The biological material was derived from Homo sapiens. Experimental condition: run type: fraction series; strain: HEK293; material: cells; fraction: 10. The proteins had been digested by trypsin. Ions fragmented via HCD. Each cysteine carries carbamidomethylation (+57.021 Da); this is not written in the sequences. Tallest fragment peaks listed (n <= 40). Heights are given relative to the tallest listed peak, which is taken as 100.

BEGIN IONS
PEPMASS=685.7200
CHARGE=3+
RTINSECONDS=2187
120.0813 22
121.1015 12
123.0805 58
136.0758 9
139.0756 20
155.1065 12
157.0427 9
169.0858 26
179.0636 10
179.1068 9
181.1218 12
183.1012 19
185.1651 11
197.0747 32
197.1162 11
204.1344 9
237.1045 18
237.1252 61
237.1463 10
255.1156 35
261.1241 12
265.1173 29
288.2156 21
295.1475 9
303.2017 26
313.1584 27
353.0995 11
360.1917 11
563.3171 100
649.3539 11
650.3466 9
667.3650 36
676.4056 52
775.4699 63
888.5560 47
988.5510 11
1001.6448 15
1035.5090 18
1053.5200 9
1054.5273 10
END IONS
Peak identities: 120.0813 = imm(F); 136.0758 = imm(Y); 204.1344 = y2; 237.1252 = a2; 261.1241 = int. PY; 265.1173 = b2; 303.2017 = y3; 360.1917 = b3-18; 563.3171 = y5; 676.4056 = y6; 775.4699 = y7; 888.5560 = y8; 1001.6448 = y9; 1035.5090 = b9-18; 1053.5200 = b9; 1054.5273 = b9 isotope
Possible identities:
1) TYIGEIFTQILVLPYVGK isolated at M+1 | moderate
2) TYIGEIFTQ[Deamidated]ILVLPYVGK | very weak
Either deamidation, or the instrument picked a heavier isotope.
Source protein: Serpin B6 (SERPINB6, P35237)
Position in protein: 209-226
Species: Homo sapiens
Measured neutral mass: 2054.138 Da (M+1 peak)